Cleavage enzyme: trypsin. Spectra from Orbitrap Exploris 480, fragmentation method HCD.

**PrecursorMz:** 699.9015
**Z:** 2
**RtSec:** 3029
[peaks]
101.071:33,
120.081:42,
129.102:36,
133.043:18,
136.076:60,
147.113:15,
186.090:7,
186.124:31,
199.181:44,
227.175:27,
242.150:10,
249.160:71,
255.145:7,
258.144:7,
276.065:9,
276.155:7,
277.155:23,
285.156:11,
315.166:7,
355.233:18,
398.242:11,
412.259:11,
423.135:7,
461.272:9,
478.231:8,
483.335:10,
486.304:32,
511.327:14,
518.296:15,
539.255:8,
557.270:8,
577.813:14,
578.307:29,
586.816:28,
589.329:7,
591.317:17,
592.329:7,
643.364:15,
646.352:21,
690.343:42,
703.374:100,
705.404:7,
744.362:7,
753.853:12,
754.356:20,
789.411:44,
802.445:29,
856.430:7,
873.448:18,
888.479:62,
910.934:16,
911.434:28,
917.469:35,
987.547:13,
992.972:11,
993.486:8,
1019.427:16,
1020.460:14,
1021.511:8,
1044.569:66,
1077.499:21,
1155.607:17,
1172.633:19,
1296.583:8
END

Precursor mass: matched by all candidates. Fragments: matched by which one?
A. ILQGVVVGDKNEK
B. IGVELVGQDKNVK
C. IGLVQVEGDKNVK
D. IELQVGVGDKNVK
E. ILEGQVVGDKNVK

Chosen: A (ILQGVVVGDKNEK). Ion matches (b and y): 15 for A, 2 for B, 5 for C, 2 for D and 5 for E.

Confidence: very high
Marked peaks: 101.071: imm. Q, 129.102: y1-18, 147.113: y1, 199.181: a2, 227.175: b2, 258.144: y2-18, 276.155: y2, 285.156: internal QGV, 355.233: b3, 398.242: internal LQGV, 412.259: b4, 511.327: b5, 518.296: y4, 577.813: y11-18^2, 578.307: y11-17^2, 586.816: y11^2, 643.364: y12^2, 690.343: y6, 789.411: y7, 888.479: y8, 987.547: y9, 1044.569: y10, 1155.607: y11-17, 1172.633: y11
Further peaks fit a co-eluting peptide: LYGKEPANFC[Carbamidomethyl]DVGGGAGKEK (3+), giving 277.155: b2, 461.272: y4, 589.329: y6, 591.317: b5, 646.352: y7, 703.374: y8, 802.445: y9, 873.448: b8, 917.469: y10, 1077.499: y11